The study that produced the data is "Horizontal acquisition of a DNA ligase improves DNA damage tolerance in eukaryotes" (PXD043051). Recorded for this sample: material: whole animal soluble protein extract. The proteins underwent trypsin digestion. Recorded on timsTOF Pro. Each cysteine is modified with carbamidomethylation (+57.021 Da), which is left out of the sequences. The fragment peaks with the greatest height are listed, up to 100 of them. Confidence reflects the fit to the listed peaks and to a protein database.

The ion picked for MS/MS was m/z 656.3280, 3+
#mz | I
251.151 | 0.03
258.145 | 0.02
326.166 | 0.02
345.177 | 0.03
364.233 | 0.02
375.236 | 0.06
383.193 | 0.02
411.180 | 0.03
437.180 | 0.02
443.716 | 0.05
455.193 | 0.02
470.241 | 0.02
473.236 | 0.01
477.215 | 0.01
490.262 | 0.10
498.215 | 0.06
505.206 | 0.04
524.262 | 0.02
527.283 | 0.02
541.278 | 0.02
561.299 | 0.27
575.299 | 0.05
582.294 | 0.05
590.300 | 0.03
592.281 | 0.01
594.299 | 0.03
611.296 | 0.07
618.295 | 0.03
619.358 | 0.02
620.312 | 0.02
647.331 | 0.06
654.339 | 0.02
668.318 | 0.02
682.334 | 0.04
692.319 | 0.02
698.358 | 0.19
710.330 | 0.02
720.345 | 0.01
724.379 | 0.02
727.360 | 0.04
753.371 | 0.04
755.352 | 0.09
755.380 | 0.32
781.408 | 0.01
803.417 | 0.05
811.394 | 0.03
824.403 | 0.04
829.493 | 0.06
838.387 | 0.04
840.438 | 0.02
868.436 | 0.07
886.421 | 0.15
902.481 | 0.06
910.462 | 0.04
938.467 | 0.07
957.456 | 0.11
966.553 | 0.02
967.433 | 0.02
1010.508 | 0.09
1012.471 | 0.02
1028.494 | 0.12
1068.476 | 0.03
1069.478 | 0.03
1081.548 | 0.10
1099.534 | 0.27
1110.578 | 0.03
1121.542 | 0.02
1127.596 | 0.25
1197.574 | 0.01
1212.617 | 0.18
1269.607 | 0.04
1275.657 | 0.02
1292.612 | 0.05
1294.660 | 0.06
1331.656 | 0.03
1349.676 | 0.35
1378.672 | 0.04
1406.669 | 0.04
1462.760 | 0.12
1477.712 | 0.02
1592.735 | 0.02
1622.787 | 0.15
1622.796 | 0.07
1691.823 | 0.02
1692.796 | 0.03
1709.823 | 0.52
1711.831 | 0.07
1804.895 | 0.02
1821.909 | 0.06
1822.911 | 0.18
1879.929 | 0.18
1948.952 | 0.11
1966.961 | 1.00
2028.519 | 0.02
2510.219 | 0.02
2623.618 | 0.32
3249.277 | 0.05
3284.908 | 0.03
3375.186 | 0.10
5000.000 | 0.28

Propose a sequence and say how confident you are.
SGLSCLHIAAAMGHADTVR
Reliability: 99%
Could also be: none

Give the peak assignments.
y3: 375.236
y4: 490.262
y5: 561.299
y6: 698.358
y7: 755.380
y8: 886.421
y8 2+: 443.716
y9: 957.456
y10: 1028.494
y11: 1099.534
y12: 1212.617
y13: 1349.676
y14: 1462.760
y15: 1622.787
y16: 1709.823
y17: 1822.911
y18: 1879.929
b3: 258.145
b4: 345.177
b5: 505.206
b6: 618.295
b7: 755.352
b8: 868.436
b9 2+: 470.241
b10: 1010.508
b11: 1081.548
b11 2+: 541.278
b13: 1269.607
b14: 1406.669
b15: 1477.712
b16: 1592.735
y4-NH3: 473.236
y13-H2O: 1331.656
y16-H2O: 1691.823
y16-NH3: 1692.796
y17-H2O: 1804.895
b17-H2O 2+: 838.387
a5: 477.215
a6: 590.300
a7: 727.360
a8: 840.438
a14: 1378.672
precursor: 1966.961
internal-LH: 251.151
internal-LHI: 364.233
internal-CLH: 411.180
internal-SCLH: 498.215
internal-CLHI: 524.262

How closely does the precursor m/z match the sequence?
Theory gives m/z 656.3244; the error is then +5.5 ppm.